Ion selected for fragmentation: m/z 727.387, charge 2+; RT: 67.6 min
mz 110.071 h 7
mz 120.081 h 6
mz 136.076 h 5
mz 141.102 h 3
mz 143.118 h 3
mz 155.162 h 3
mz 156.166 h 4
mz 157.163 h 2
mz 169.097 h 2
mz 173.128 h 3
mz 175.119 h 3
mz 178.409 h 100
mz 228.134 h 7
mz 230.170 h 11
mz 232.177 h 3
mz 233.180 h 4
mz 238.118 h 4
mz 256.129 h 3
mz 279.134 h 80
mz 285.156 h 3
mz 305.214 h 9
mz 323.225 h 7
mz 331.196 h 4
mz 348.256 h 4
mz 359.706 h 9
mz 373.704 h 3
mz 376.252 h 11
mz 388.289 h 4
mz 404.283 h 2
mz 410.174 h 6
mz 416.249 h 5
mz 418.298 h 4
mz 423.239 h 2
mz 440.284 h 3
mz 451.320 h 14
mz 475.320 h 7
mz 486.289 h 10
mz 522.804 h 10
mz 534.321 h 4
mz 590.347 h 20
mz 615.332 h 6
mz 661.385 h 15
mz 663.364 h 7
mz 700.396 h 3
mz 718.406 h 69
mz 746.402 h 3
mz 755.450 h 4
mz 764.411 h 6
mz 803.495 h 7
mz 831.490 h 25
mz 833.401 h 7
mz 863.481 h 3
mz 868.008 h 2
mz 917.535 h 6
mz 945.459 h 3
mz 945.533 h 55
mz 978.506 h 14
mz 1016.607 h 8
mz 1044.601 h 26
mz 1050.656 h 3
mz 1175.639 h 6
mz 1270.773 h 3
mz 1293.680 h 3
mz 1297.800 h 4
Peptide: (+304.21)-AVDAGLNVMPY
Posterior probability: 99%
Elemental formula: C59[13C]7H105N13[15N]2O19S; Theoretical neutral mass: 1452.7607 Da; Bond coverage: 9 of 10; Source protein: Cytoplasmic aconitate hydratase (ACO1, P21399); Location: 456-466; Organism: Homo sapiens; Residues whose order the peaks leave open: P10-Y11
Annotated peaks: 279.134 y2, 718.406 b5, 945.533 b7, 1044.601 b8, 831.490 b6, 590.347 b3, 661.385 b4, 376.252 b1, 305.214 intact tag, 1016.607 a8, 475.320 b2, 803.495 a6, 228.134 internal LN, 917.535 a7, 1175.639 b9, 410.174 y3, 136.076 imm(Y), 348.256 a1, 285.156 internal GLN, 700.396 b5-H2O

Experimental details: Species of origin: Homo sapiens. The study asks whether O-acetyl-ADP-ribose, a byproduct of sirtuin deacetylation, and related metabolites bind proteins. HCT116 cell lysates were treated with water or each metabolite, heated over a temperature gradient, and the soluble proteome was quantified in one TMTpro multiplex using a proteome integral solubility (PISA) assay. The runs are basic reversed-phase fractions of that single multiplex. The protease used was trypsin. MS2 spectra: HCD, acquired on Orbitrap Fusion Lumos.